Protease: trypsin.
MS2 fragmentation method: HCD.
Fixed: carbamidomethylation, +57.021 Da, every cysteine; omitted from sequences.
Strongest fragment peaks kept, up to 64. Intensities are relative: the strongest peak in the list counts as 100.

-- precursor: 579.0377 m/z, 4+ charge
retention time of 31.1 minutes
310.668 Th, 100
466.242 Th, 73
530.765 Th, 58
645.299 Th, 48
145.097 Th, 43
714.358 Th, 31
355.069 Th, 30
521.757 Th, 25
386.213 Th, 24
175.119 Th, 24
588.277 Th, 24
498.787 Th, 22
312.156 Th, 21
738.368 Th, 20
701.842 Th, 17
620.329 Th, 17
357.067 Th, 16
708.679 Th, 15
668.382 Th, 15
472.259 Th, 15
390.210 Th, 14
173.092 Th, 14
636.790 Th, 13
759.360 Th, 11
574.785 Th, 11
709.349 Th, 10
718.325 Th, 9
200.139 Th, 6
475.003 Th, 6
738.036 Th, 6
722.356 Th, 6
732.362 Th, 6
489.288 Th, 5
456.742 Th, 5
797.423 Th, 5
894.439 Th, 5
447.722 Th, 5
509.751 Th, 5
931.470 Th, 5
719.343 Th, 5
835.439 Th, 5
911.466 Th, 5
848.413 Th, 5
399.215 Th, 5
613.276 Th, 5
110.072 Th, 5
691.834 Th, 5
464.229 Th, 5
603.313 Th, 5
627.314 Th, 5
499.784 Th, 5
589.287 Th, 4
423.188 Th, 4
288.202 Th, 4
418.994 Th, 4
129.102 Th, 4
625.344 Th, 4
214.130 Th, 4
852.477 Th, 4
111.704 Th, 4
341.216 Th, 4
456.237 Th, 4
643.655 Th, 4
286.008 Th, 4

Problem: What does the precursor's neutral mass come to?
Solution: (m/z − 1.00728) × 4 = 2312.122 Da.

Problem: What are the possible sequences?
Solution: TAGRPGKENINDEPVDMSARR - 99%

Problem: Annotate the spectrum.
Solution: 175.12 y1+; 489.29 y4+; 620.33 y5+; 310.67 y5++; 931.47 y8+; 466.24 y8++; 530.77 y9++; 588.28 y10++; 645.30 y11++; 701.84 y12++; 714.36 y19+++; 738.04 y20+++; 173.09 b2+; 386.21 b4+; 668.38 b7+; 797.42 b8+; 399.22 b8++; 911.47 b9+; 456.24 b9++; 627.31 b12++; 691.83 b13++; 472.26 y4-NH3+; 718.33 y6-NH3+; 521.76 y9-H2O++; 636.79 y11-NH3++; 390.21 b8-H2O++; 894.44 b9-NH3+; 447.72 b9-NH3++; 145.10 a2+; 574.79 precursor-NH3++++; 214.13 int. GR; 312.16 int. PVD

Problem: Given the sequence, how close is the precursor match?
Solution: Calculation gives m/z 579.0396, hence an error of -3.2 ppm.

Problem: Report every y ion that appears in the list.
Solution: y1, y4, y5, y8, y9, y10, y11, y12, y19 and y20.